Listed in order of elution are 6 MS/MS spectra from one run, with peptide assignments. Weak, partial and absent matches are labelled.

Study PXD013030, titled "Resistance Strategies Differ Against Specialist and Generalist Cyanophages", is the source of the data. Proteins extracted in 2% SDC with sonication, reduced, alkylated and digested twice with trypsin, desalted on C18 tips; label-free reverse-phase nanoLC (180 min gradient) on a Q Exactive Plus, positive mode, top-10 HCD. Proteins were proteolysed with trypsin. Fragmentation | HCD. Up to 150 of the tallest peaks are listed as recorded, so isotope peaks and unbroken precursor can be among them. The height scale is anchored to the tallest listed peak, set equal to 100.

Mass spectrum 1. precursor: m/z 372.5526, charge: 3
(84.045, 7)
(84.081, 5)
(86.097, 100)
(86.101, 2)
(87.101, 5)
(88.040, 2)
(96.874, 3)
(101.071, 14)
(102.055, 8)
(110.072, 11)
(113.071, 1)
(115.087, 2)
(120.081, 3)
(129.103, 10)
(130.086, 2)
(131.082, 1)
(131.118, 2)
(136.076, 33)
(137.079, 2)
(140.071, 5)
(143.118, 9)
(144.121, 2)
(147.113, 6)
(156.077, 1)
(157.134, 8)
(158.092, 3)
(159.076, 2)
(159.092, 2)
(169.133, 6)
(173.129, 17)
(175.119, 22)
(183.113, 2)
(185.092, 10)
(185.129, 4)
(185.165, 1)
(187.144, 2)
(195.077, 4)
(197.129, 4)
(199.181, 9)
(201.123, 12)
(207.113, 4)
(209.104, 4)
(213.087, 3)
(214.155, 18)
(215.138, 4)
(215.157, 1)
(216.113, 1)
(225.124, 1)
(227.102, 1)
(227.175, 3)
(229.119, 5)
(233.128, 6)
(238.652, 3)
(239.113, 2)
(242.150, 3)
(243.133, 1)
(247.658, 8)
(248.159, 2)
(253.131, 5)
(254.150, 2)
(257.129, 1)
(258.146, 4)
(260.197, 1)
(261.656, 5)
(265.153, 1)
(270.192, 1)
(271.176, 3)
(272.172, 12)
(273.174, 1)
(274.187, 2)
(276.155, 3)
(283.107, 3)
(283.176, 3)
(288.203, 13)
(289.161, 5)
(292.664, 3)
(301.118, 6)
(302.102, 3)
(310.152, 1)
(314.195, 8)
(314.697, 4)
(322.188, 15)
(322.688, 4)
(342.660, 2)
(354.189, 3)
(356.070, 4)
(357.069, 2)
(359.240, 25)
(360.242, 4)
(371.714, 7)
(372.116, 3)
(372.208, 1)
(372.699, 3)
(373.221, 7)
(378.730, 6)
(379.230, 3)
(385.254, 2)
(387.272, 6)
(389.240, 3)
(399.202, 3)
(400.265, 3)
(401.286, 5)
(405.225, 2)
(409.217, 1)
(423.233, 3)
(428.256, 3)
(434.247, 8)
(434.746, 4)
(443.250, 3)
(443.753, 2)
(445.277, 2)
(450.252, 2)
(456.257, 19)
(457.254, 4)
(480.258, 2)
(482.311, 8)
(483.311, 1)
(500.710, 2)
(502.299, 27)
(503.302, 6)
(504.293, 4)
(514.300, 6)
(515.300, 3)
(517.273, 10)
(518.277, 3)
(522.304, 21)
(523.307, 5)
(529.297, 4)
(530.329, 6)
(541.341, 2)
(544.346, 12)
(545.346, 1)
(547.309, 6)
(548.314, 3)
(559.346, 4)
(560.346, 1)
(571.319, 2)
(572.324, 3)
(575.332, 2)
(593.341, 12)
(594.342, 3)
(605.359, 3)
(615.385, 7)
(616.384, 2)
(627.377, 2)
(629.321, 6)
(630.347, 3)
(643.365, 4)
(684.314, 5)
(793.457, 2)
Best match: LAHTVAYALR via the M+1 peak, near certain, 99%
PTMs: none
Monoisotopic mass: 1113.6295 Da
Explained intensity: 36%
Precursor neutral mass: 1114.636 Da (M+1 peak)
Order not shown by the fragments: L1-A2
Ion assignments:
m/z 86.097: Imm-L/I
m/z 87.101: Imm-L/I 13C
m/z 110.072: Imm-H
m/z 136.076: Imm-Y
m/z 137.079: Imm-Y 13C
m/z 157.134: a2
m/z 158.092: y1-NH3
m/z 175.119: y1
m/z 185.129: b2
m/z 261.656: b5++
m/z 270.192: y2-H2O
m/z 271.176: y2-NH3
m/z 288.203: y2
m/z 310.152: int. AHT
m/z 322.188: b3
m/z 359.240: y3
m/z 360.242: y3 13C
m/z 405.225: b4-H2O
m/z 409.217: int. AHTV
m/z 423.233: b4
m/z 504.293: b5-H2O
m/z 522.304: b5
m/z 523.307: b5 13C
m/z 575.332: b6-H2O
m/z 593.341: b6
m/z 594.342: b6 13C
m/z 793.457: y7

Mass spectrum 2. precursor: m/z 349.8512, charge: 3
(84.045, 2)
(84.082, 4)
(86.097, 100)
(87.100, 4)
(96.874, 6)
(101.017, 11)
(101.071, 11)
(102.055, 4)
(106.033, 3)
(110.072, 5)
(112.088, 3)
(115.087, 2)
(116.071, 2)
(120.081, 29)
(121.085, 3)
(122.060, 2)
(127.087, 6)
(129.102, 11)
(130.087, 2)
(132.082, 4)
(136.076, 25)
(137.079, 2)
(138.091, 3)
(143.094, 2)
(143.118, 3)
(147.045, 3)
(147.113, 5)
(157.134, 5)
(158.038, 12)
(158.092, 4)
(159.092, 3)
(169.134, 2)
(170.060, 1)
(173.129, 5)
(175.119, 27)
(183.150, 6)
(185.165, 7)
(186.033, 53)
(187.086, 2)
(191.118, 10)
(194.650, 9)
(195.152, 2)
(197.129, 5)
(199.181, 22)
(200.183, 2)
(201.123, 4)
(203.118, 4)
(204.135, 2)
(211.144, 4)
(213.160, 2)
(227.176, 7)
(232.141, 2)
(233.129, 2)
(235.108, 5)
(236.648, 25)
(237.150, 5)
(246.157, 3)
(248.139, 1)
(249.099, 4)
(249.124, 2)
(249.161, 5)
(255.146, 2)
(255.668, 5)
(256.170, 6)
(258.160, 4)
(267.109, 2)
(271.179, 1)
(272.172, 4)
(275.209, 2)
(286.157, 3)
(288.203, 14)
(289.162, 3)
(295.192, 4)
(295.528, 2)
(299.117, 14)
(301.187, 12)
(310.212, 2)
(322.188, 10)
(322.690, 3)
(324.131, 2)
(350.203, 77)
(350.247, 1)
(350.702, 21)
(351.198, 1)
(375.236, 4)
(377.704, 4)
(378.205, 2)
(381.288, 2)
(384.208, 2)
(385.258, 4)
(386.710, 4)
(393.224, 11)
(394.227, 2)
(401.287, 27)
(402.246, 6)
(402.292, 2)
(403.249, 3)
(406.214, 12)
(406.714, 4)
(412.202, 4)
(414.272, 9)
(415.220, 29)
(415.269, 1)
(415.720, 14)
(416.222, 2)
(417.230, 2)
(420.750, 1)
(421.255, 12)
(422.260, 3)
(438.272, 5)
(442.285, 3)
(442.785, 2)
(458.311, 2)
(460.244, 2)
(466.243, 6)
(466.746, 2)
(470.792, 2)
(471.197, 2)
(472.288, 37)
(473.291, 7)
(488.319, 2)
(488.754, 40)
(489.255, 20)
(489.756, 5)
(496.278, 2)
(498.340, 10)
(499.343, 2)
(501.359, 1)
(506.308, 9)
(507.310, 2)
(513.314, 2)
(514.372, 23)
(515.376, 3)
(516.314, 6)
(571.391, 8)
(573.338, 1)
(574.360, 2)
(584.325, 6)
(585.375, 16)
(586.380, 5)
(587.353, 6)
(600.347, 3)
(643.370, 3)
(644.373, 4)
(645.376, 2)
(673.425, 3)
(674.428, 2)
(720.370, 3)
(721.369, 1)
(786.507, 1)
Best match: AFE[Carbamidomethyl]HIFAR, likely, 70%; alternatively something unlisted, long shot, 30%
Precursor neutral mass: 1046.532 Da
Ion assignments:
m/z 86.097: Imm-L/I
m/z 87.100: Imm-L/I 13C
m/z 110.072: Imm-H
m/z 112.088: Imm-R-NH3
m/z 120.081: Imm-F
m/z 121.085: Imm-F 13C
m/z 158.092: y1-NH3
m/z 175.119: y1
m/z 191.118: a2
m/z 246.157: y2
m/z 322.188: y5++
m/z 322.690: y5++ 13C
m/z 393.224: y3
m/z 394.227: y3 13C
m/z 406.214: y6-H2O++
m/z 406.714: y6-H2O++ 13C
m/z 415.220: y6++
m/z 415.720: y6++ 13C
m/z 416.222: y6++ 13C2
m/z 471.197: int. FE[Carbamidomethyl]H
m/z 488.754: y7++
m/z 489.255: y7++ 13C
m/z 489.756: y7++ 13C2
m/z 506.308: y4
m/z 507.310: y4 13C
m/z 643.370: y5

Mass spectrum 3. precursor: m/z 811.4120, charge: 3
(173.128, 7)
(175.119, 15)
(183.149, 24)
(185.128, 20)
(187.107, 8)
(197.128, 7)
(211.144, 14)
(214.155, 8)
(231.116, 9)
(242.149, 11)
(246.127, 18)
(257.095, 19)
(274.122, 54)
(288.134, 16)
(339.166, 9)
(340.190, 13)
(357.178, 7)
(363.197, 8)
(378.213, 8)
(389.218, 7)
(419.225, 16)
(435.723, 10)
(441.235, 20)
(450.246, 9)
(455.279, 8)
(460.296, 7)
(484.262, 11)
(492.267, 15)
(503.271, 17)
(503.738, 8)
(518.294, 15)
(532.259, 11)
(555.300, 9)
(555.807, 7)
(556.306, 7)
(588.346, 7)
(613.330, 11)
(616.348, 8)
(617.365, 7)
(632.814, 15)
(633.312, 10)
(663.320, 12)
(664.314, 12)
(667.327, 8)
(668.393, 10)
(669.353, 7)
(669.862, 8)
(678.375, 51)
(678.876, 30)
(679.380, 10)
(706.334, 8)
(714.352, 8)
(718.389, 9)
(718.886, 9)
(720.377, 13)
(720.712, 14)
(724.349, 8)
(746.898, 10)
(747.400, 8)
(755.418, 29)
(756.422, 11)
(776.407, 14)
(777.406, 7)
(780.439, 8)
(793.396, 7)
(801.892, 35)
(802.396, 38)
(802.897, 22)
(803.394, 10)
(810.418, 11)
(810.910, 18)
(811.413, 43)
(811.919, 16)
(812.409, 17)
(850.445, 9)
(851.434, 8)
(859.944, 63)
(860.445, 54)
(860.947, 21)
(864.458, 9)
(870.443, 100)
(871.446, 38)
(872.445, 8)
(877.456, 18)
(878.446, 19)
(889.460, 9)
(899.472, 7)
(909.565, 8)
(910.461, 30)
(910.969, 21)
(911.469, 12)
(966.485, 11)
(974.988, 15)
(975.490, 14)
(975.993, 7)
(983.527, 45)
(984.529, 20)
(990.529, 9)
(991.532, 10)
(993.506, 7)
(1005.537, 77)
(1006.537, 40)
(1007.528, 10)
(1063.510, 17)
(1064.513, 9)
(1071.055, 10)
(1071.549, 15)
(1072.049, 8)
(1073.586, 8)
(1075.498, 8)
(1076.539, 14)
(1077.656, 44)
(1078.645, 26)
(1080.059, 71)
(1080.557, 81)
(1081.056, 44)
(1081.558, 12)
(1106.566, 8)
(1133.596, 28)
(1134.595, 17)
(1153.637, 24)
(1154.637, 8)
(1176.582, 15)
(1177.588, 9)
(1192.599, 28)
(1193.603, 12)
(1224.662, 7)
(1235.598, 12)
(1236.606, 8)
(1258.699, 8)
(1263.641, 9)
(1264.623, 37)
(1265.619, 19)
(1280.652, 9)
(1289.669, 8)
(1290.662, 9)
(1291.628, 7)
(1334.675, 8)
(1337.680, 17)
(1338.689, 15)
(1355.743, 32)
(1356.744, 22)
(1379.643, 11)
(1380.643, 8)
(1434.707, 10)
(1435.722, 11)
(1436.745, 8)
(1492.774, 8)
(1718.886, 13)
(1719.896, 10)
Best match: LC[Carbamidomethyl]PIETPEGPNAGLIN[Deamidated]SLATHAR, near certain, 99%
PTMs: carbamidomethylation on C2 and deamidation on N16
Monoisotopic mass: 2431.2166 Da
Explained intensity: 44%
Precursor neutral mass: 2431.214 Da
Order not shown by the fragments: L1-C2, P3-I4, P7-E8, G13-L14, A19-A22
Ion assignments:
m/z 175.119: y1
m/z 242.149: int. AGL
m/z 246.127: a2
m/z 274.122: b2
m/z 378.213: y7++
m/z 435.723: y8++
m/z 441.235: int. PIET
m/z 484.262: b4
m/z 492.267: y9++
m/z 555.300: y5
m/z 667.327: int. PIETPE
m/z 668.393: y6
m/z 669.862: y13++
m/z 714.352: b6
m/z 718.389: y14++
m/z 718.886: y14++ 13C
m/z 720.377: y21+++
m/z 720.712: y21+++ 13C
m/z 746.898: y15++
m/z 747.400: y15++ 13C
m/z 755.418: y7
m/z 756.422: y7 13C
m/z 793.396: b7-H2O
m/z 811.413: parent+++
m/z 851.434: y17-NH3++
m/z 859.944: y17++
m/z 860.445: y17++ 13C
m/z 860.947: y17++ 13C2
m/z 870.443: y8
m/z 871.446: y8 13C
m/z 872.445: y8 13C2
m/z 910.461: y18++
m/z 910.969: y18++ 13C
m/z 911.469: y18++ 13C2
m/z 974.988: y19++
m/z 975.490: y19++ 13C
m/z 975.993: y19++ 13C2
m/z 983.527: y9
m/z 984.529: y9 13C
m/z 1071.055: y21-H2O++
m/z 1071.549: y21-NH3++
m/z 1072.049: y21-NH3++ 13C
m/z 1080.059: y21++
m/z 1080.557: y21++ 13C
m/z 1081.056: y21++ 13C2
m/z 1081.558: y21++ 13C3
m/z 1153.637: y11
m/z 1154.637: y11 13C
m/z 1224.662: y12
m/z 1492.774: y15
m/z 1718.886: y17
m/z 1719.896: y17 13C

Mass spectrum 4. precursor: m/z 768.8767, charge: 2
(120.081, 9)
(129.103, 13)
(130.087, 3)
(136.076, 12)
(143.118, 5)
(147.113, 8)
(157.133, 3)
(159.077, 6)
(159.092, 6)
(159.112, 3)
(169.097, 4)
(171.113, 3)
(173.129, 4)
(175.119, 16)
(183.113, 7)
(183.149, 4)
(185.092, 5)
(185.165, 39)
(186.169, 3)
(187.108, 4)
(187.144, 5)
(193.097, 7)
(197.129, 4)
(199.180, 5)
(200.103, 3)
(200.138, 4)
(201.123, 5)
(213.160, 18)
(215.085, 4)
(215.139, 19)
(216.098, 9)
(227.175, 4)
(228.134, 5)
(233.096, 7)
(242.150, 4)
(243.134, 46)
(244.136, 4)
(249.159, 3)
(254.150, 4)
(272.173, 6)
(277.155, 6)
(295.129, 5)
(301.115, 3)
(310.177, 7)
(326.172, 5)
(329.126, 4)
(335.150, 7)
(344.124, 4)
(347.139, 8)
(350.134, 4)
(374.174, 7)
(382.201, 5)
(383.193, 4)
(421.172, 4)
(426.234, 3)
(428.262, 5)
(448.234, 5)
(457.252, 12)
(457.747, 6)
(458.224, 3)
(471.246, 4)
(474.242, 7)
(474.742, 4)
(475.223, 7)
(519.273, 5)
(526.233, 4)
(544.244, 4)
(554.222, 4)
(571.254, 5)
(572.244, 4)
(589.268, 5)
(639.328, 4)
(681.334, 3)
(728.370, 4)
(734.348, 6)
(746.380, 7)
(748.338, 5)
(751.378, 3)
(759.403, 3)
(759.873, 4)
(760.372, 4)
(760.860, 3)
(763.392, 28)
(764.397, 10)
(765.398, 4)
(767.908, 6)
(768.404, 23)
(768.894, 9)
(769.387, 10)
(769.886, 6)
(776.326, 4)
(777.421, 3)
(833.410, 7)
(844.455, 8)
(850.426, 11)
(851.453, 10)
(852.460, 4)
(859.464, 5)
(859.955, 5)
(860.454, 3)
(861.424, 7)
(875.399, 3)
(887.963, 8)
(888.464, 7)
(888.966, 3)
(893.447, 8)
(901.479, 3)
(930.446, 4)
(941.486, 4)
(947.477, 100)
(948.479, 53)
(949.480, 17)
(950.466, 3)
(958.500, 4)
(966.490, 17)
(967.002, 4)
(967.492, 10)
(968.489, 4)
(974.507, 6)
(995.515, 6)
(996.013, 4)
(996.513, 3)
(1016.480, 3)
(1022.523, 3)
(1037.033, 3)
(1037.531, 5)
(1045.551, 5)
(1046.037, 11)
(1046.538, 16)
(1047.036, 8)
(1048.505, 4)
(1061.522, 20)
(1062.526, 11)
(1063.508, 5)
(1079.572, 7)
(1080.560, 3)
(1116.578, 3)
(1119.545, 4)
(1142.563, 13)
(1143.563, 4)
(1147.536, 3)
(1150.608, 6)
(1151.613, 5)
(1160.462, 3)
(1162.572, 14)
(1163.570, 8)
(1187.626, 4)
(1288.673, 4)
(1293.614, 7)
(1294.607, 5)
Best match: LEMTNPSPFALC[Carbamidomethyl]R via the M+1 peak, near certain, 99%
PTMs: carbamidomethylation on C12
Monoisotopic mass: 1534.7272 Da
Explained intensity: 42%
Precursor neutral mass: 1535.739 Da (M+1 peak)
Order not shown by the fragments: L1-E2, P8-F9
Ion assignments:
m/z 120.081: Imm-F
m/z 175.119: y1
m/z 185.092: int. PS
m/z 215.085: int. MT-H2O
m/z 215.139: a2
m/z 216.098: int. TN
m/z 233.096: int. MT
m/z 243.134: b2
m/z 244.136: b2 13C
m/z 329.126: int. MTN-H2O
m/z 335.150: y2
m/z 347.139: int. MTN
m/z 374.174: b3
m/z 382.201: y6++
m/z 448.234: y3
m/z 474.242: y8++
m/z 474.742: y8++ 13C
m/z 475.223: b4
m/z 519.273: y4
m/z 571.254: b5-H2O
m/z 572.244: b5-NH3
m/z 589.268: b5
m/z 763.392: y6
m/z 764.397: y6 13C
m/z 765.398: y6 13C2
m/z 850.426: y7
m/z 930.446: y8-NH3
m/z 947.477: y8
m/z 948.479: y8 13C
m/z 949.480: y8 13C2
m/z 1061.522: y9
m/z 1062.526: y9 13C
m/z 1162.572: y10
m/z 1163.570: y10 13C
m/z 1293.614: y11
m/z 1294.607: y11 13C

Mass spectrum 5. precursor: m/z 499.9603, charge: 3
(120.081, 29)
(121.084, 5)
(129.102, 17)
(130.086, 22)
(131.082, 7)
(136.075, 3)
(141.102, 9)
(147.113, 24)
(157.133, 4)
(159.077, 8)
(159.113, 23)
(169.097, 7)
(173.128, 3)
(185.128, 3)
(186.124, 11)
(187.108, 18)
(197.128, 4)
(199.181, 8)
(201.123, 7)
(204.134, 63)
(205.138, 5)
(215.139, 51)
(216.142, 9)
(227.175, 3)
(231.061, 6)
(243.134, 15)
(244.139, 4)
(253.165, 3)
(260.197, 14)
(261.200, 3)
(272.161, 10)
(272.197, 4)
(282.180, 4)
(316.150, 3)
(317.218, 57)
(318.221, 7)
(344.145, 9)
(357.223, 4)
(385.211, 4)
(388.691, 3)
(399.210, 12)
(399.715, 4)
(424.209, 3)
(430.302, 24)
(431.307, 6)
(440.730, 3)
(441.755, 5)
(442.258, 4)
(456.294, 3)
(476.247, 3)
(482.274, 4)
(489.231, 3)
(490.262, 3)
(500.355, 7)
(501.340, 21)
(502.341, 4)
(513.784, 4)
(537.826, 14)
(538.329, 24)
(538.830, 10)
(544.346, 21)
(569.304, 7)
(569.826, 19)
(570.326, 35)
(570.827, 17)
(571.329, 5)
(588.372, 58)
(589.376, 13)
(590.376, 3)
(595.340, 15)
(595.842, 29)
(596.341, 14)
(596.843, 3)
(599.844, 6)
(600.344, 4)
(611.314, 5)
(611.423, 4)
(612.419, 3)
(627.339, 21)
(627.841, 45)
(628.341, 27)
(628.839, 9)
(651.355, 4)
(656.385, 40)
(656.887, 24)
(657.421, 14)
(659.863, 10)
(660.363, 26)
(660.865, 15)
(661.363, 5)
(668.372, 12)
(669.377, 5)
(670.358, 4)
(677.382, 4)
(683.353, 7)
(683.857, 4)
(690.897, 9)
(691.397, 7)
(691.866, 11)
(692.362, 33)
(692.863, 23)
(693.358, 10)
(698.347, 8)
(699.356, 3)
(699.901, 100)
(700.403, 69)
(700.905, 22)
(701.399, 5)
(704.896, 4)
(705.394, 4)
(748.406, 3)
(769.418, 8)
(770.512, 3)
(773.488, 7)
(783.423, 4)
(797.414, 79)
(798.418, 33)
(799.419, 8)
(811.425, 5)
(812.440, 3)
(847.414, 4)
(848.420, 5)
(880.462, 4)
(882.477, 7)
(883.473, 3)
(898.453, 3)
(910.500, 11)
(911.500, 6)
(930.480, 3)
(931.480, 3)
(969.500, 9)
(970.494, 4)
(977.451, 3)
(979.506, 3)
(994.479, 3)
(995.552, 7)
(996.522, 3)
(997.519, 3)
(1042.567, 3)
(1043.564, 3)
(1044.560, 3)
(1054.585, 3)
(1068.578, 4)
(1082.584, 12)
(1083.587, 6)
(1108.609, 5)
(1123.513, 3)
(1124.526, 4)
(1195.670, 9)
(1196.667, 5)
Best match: no peptide assigned
Precursor neutral mass: 1496.859 Da

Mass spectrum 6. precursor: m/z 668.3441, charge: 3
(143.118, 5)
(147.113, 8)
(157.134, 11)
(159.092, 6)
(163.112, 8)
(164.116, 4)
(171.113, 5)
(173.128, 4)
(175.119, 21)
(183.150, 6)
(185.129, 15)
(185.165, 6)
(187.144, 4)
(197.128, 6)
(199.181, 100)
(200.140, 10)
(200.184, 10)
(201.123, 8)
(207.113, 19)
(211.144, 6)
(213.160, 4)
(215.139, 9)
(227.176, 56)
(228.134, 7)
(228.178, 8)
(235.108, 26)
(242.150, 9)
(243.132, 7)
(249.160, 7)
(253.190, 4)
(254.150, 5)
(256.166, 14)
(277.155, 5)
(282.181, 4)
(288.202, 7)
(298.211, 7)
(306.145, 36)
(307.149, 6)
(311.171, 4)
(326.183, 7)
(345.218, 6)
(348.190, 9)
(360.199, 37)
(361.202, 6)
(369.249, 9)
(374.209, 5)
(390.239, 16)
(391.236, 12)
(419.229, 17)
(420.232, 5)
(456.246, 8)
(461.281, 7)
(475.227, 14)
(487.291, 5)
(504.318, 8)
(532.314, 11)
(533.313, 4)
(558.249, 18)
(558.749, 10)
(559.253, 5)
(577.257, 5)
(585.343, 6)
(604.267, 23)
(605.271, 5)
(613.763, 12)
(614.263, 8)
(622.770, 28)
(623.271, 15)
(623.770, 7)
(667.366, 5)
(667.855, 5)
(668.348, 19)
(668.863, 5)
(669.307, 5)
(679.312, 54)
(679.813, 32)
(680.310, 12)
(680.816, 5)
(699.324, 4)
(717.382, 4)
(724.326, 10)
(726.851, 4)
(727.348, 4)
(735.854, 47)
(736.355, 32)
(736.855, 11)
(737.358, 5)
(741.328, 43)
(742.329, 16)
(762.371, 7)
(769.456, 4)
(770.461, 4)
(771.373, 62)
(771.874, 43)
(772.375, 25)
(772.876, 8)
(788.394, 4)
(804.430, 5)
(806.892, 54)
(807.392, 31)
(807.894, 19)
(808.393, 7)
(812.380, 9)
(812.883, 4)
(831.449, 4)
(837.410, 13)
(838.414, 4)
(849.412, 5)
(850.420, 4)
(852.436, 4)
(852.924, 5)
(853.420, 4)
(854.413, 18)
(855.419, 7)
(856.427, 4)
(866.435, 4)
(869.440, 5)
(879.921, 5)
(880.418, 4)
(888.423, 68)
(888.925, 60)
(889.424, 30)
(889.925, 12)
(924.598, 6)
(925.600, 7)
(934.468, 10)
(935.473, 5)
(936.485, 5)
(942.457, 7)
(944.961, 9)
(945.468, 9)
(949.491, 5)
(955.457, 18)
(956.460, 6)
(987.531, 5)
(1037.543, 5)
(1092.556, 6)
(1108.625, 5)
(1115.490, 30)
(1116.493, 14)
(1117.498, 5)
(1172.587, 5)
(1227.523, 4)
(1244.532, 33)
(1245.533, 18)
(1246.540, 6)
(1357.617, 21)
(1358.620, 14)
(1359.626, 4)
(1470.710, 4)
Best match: LLYAALLEC[Carbamidomethyl]TLHEDGQR via the M+1 peak, near certain, 99%
PTMs: carbamidomethylation on C9
Monoisotopic mass: 2000.9990 Da
Explained intensity: 80%
Precursor neutral mass: 2002.010 Da (M+1 peak)
Order not shown by the fragments: G15-Q16
Ion assignments:
m/z 157.134: int. AL-CO
m/z 175.119: y1
m/z 185.129: int. AL
m/z 187.144: int. TL-CO
m/z 197.128: int. TL-H2O
m/z 199.181: a2
m/z 200.184: a2 13C
m/z 207.113: int. YA-CO
m/z 215.139: int. TL
m/z 227.176: b2
m/z 228.178: b2 13C
m/z 235.108: int. YA
m/z 243.132: int. LE
m/z 249.160: int. LY-CO
m/z 256.166: int. AAL
m/z 277.155: int. LY
m/z 298.211: int. ALL
m/z 306.145: int. YAA
m/z 307.149: int. YAA 13C
m/z 348.190: int. LYA
m/z 360.199: y3
m/z 361.202: y3 13C
m/z 369.249: int. AALL
m/z 390.239: b3
m/z 419.229: int. LYAA
m/z 420.232: int. LYAA 13C
m/z 461.281: b4
m/z 475.227: y4
m/z 504.318: a5
m/z 532.314: b5
m/z 533.313: b5 13C
m/z 558.249: y9++
m/z 558.749: y9++ 13C
m/z 559.253: y9++ 13C2
m/z 604.267: y5
m/z 605.271: y5 13C
m/z 613.763: y10-H2O++
m/z 614.263: y10-H2O++ 13C
m/z 622.770: y10++
m/z 623.271: y10++ 13C
m/z 623.770: y10++ 13C2
m/z 679.312: y11++
m/z 679.813: y11++ 13C
m/z 680.310: y11++ 13C2
m/z 680.816: y11++ 13C3
m/z 726.851: y12-H2O++
m/z 727.348: y12-NH3++
m/z 735.854: y12++
m/z 736.355: y12++ 13C
m/z 736.855: y12++ 13C2
m/z 737.358: y12++ 13C3
m/z 741.328: y6
m/z 742.329: y6 13C
m/z 762.371: y13-H2O++
m/z 771.373: y13++
m/z 771.874: y13++ 13C
m/z 772.375: y13++ 13C2
m/z 772.876: y13++ 13C3
m/z 806.892: y14++
m/z 807.392: y14++ 13C
m/z 807.894: y14++ 13C2
m/z 808.393: y14++ 13C3
m/z 854.413: y7
m/z 855.419: y7 13C
m/z 856.427: y7 13C2
m/z 888.423: y15++
m/z 888.925: y15++ 13C
m/z 889.424: y15++ 13C2
m/z 889.925: y15++ 13C3
m/z 944.961: y16++
m/z 945.468: y16++ 13C
m/z 955.457: y8
m/z 956.460: y8 13C
m/z 1115.490: y9
m/z 1116.493: y9 13C
m/z 1117.498: y9 13C2
m/z 1244.532: y10
m/z 1245.533: y10 13C
m/z 1246.540: y10 13C2
m/z 1357.617: y11
m/z 1358.620: y11 13C
m/z 1359.626: y11 13C2
m/z 1470.710: y12